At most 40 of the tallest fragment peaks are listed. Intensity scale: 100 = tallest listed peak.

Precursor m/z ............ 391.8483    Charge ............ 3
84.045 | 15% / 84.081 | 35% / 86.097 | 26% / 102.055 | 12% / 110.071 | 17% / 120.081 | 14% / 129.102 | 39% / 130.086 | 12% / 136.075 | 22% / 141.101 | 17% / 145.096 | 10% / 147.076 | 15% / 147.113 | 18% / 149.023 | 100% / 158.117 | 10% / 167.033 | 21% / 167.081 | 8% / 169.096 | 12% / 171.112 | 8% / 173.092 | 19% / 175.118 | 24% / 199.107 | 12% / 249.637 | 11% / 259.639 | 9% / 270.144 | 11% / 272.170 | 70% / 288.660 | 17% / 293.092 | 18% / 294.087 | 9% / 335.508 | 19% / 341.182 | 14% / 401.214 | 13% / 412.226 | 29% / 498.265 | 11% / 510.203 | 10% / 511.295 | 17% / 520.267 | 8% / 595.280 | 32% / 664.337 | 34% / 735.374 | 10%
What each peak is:
ion	m/z
y1 +R	175.118
y2 +P	272.170
y3 +E	401.214
y4 +P	498.265
y4^2+	249.637
b2 +AP	169.096
b3 +T	270.144
b4 +A	341.182
y6-H3PO4	664.337
y7-H3PO4	735.374
a2	141.101
E-H2O immonium	84.045
E immonium	102.055
Proposed sequence: APTAAPS[+79.9663]PEPR - 0.99
Modifications: phosphorylation on S7; Calculated mass: 1172.5227 Da; Precursor mass error: +0.3 ppm; Intensity explained: 31%; Bonds covered: 7 of 10; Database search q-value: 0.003; Residues the ladder does not order: A1-P2, A5-S7

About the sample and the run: Organisms in this study: Macaca mulatta and Rattus norvegicus. Enzyme used for proteolysis: trypsin. Acquired on Q Exactive.